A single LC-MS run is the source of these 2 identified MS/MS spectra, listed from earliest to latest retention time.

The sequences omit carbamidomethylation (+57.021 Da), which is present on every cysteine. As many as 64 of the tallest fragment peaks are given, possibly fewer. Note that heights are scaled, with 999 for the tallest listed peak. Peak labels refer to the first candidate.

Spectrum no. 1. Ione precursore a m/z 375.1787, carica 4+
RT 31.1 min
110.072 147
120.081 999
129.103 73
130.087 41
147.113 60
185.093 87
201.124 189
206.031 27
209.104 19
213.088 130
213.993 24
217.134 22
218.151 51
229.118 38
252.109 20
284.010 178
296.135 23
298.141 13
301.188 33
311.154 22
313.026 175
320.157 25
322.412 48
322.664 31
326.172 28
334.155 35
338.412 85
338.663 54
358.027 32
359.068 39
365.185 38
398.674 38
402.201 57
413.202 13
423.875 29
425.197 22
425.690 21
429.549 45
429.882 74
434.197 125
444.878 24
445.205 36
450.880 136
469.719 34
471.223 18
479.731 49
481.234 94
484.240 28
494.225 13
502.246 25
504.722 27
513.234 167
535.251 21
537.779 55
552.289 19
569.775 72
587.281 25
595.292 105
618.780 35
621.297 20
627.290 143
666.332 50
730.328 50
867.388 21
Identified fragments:
ion	m/z
imm F	120.08
y2-NH3	201.12
y9++	513.23
imm H	110.07
y11++	627.29
y12+++	450.88
internal PD	213.09
y7++	434.20
y11-CH4SO++	595.29
y9-CH4SO++	481.23
internal PD-CO	185.09
y12++++	338.41
y1-H2O	129.10
y10++	569.78
y1	147.11
y7-CH4SO++	402.20
y10-CH4SO++	537.78
y12++++ isotope	338.66
y2	218.15
y6-CH4SO	666.33
y6	730.33
y1-NH3	130.09
internal DL	229.12
y3	365.19
y11-NH3++	618.78
y8++	469.72
y3-CH4SO	301.19
internal PDL	326.17
internal PDLSA	484.24
y9-NH3++	504.72
y4	502.25
internal SAH	296.14
a2	217.13
y7-NH3++	425.69
y7	867.39
internal HN	252.11
internal PDLSAH	621.30
y5-CH4SO	552.29
internal AH	209.10
internal PDLS	413.20
Sequence: FPDLSAHNNHM[Oxidation]AK (99%)
Protein: Creatine kinase B-type (CKB, P12277)
Species: Homo sapiens
Observed mass: 1496.686 Da

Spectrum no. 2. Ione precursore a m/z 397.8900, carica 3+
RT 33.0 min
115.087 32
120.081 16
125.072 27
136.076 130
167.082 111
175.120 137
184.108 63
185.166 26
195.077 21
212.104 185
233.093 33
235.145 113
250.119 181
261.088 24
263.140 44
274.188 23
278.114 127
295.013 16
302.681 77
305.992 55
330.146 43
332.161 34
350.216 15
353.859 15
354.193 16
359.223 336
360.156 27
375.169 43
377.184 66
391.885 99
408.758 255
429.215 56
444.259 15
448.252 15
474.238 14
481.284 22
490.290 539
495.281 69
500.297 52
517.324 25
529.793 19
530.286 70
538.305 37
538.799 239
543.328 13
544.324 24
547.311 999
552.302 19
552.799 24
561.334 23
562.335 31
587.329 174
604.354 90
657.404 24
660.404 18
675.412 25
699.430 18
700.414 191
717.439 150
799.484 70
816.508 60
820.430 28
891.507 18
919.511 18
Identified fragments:
ion	m/z
y9++	547.31
y8++	490.29
y6++	359.22
y7++	408.76
y9-NH3++	538.80
y6-NH3	700.41
b2	212.10
internal NY-CO	250.12
y6	717.44
y1	175.12
imm Y	136.08
internal NY	278.11
internal YV-CO	235.15
parent-NH3+++	391.89
y5	604.35
y5++	302.68
y7-NH3	799.48
internal NYV	377.18
a2	184.11
y7	816.51
y4-NH3	500.30
internal YV	263.14
b3	375.17
y9-H2O++	538.31
y4	517.32
y2	274.19
y8-H2O++	481.28
b2-NH3	195.08
y6-H2O	699.43
y6-H2O++	350.22
internal LSSR	444.26
b4	474.24
Sequence: PNYVLSSRVR with an M+1 precursor (90%)
Observed mass: 1190.648 Da (M+1 peak)

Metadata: Sample species: Homo sapiens. Fragmentation was done with HCD.